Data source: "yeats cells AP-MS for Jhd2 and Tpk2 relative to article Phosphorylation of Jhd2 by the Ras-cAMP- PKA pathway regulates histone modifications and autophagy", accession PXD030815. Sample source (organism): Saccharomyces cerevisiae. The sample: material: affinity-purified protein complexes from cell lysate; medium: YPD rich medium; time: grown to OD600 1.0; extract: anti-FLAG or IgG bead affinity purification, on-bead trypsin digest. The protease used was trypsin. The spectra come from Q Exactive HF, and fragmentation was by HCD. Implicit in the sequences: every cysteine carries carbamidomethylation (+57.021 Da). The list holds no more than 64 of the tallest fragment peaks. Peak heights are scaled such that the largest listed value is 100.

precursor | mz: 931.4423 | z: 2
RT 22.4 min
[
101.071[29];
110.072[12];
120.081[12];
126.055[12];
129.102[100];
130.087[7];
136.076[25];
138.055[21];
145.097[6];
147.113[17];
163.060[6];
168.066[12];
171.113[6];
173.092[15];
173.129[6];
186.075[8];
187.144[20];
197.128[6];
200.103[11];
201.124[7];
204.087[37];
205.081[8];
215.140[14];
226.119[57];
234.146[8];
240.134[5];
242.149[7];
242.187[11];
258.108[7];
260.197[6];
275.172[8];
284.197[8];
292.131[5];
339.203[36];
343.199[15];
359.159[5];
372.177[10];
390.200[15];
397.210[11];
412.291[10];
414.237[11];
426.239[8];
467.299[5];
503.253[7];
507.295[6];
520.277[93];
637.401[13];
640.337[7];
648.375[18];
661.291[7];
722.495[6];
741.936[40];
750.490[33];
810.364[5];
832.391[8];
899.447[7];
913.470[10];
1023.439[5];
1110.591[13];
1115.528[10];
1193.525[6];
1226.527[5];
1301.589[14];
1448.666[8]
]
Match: TLQAFGESESTTNVYSK
Est. probability: 99%
Chemical formula: C80H124N20O31
Monoisotopic mass: 1860.8741 Da
Error: -2.2 ppm
Bonds covered: 9 of 16
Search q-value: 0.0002
Organism: Saccharomyces cerevisiae
Specificity: one end was not made by the enzyme
Residues whose order the peaks leave open: T1-L2, G6-E7, S8-E9, S10-V14
Fragment matches: immonium Q = 101.071, immonium F = 120.081, y1-H2O = 129.102, y1-NH3 = 130.087, immonium Y = 136.076, y1 = 147.113, a2 = 187.144, b2-H2O = 197.128, b2 = 215.140, y2 = 234.146, b3 = 343.199, y3 = 397.210, b4 = 414.237, y8 = 899.447, y10 = 1115.528, y12 = 1301.589, y13 = 1448.666